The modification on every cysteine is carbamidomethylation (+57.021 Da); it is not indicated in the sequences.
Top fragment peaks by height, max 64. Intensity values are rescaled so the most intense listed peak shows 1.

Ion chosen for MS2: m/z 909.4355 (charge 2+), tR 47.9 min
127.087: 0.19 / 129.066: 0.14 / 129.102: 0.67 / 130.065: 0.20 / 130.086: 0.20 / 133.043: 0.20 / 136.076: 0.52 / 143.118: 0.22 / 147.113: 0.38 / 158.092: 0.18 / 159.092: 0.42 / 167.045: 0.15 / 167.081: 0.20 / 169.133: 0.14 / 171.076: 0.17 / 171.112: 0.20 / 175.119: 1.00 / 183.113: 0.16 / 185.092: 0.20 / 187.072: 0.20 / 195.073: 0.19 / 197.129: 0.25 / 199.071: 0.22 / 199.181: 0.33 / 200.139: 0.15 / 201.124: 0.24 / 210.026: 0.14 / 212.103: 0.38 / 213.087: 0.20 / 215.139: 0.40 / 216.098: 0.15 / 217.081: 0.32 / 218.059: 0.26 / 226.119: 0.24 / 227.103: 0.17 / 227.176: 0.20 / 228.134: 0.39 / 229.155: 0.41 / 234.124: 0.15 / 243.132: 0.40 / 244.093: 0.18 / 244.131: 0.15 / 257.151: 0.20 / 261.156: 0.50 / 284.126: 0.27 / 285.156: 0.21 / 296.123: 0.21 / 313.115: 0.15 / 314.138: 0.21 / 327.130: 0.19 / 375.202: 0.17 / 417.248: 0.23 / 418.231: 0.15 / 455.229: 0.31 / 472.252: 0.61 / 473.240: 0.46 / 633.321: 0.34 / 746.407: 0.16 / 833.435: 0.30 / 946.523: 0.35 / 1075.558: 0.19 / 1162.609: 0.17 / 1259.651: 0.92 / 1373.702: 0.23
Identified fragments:
175.119: y1 +R
417.248: y3 +LE
633.321: y5 +SE
746.407: y6 +I
833.435: y7 +S
946.523: y8 +L
1075.558: y9 +E
1162.609: y10 +S
1259.651: y11 +P
1373.702: y12 +N
228.134: b3 +GGI
285.156: b4 +G
158.092: y1-17
200.139: a3
133.043: imm. C(cam)
Potential peptides:
#1 GGIGCNPSELSISELER, firm, 99%
PTMs: only the fixed ones; Calculated mass: 1816.8625 Da; Cleavages seen: 12 of 16; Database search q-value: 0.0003; Precursor neutral mass: 1816.856 Da; Stretches of unproven order: G1-I3, S13-E14, L15-E16

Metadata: The proteins had been digested by trypsin. Fragmented by HCD.